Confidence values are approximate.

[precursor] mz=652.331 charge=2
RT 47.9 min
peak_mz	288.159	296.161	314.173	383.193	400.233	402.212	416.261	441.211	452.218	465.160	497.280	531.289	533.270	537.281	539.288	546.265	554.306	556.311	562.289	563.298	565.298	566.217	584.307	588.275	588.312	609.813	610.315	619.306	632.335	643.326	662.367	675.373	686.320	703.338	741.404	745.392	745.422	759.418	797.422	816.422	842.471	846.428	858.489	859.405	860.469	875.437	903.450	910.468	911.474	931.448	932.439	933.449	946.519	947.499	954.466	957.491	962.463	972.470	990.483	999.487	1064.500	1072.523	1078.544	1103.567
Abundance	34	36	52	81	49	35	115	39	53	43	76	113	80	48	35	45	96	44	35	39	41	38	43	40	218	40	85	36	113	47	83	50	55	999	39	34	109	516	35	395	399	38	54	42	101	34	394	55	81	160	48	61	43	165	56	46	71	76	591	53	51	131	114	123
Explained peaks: b3-18 at 296.161; b3 at 314.173; b4-18 at 383.193; y4 at 416.261; y5 at 531.289; y6 at 588.312; p-18^2 at 643.326; y7-17 at 686.320; y7 at 703.338; y8 at 816.422; y9 at 903.450; y10-18 at 972.470; y10 at 990.483; b11 at 1072.523; y11 at 1103.567
Best match: EALSSLDGDLAGR (prob. 99%)
Molecular formula: C53H90N16O22 | Monoisotopic mass: 1302.6416 Da | Cleavages seen: 9 of 12 | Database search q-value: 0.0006 | Protein match: Creatine kinase B-type (CKB, P12277) | Residues: 160-172 | Measured neutral mass: 1302.647 Da

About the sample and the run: The sample was obtained from Homo sapiens. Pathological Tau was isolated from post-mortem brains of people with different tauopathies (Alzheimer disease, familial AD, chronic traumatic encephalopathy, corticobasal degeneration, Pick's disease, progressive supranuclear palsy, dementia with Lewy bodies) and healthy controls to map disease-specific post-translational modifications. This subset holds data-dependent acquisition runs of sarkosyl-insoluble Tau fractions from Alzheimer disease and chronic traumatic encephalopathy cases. Experimental condition: material: cerebral cortex; clinical group: Alzheimer disease; extract: sarkosyl-insoluble fraction. The peptides result from digestion with trypsin. The data come from timsTOF Pro.